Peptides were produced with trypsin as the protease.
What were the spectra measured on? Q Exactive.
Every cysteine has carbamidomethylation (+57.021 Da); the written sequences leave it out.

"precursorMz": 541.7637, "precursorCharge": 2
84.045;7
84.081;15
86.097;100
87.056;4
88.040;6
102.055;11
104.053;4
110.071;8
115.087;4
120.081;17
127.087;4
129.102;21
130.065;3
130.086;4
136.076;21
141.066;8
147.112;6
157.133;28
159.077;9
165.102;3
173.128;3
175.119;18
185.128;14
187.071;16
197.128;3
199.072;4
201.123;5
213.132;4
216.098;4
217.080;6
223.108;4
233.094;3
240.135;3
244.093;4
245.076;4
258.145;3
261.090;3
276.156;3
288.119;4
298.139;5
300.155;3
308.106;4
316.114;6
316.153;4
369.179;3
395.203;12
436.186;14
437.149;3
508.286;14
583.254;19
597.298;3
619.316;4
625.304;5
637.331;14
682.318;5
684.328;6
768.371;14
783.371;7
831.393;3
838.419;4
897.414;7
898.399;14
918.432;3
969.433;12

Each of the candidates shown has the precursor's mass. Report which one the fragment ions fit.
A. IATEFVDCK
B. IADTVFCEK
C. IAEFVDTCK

Choose B, IADTVFCEK. Looking at matched b and y ions, we get 4 for A, 10 for B and 4 for C.

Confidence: 99%
Fragment matches:
* 84.045 = imm. E-H2O
* 84.081 = imm. K-NH3
* 86.097 = imm. L/I
* 88.040 = imm. D
* 102.055 = imm. E
* 120.081 = imm. F
* 129.102 = y1-H2O
* 130.086 = y1-NH3
* 147.112 = y1
* 157.133 = a2
* 159.077 = internal-AD-CO
* 173.128 = internal-TV-CO
* 185.128 = b2
* 187.071 = internal-AD
* 199.072 = internal-DT-H2O
* 201.123 = internal-TV
* 217.080 = internal-DT
* 258.145 = y2-H2O
* 276.156 = y2
* 288.119 = internal-ADT
* 300.155 = b3
* 308.106 = internal-FC
* 436.186 = y3
* 437.149 = internal-FCE
* 583.254 = y4
* 682.318 = y5
* 783.371 = y6
* 898.399 = y7
* 969.433 = y8